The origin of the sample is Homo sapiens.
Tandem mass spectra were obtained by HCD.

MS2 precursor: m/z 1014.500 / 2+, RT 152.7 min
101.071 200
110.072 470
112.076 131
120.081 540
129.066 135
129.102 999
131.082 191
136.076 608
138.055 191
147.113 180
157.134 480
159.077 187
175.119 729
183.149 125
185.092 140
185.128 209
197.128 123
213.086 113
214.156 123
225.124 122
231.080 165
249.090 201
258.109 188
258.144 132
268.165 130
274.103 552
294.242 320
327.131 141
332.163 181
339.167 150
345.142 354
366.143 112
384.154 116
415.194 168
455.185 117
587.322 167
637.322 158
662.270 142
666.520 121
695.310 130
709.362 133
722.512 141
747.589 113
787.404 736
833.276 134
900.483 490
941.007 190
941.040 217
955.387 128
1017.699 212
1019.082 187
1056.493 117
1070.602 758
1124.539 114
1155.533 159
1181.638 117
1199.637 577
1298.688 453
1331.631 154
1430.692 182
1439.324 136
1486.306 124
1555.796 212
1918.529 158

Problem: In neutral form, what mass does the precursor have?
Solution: 2026.985 Da, obtained as 2 × (m/z − 1.00728).

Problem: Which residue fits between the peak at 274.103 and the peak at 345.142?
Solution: Measured gap 71.039 versus residue mass 71.037: a match to alanine (A).

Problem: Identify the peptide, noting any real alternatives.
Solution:
#1 SADAQEQVEGLLAENNALR (99%)

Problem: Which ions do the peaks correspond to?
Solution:
ion	m/z
Imm-Q	101.071
a2	131.082
b2	159.077
y1	175.119
internal ADA	258.109
b3	274.103
b4-H2O	327.131
b4	345.142
b5-H2O	455.185
y5	587.322
y7	787.404
y8	900.483
y10	1070.602
y11-H2O	1181.638
y11	1199.637
y12	1298.688
y14	1555.796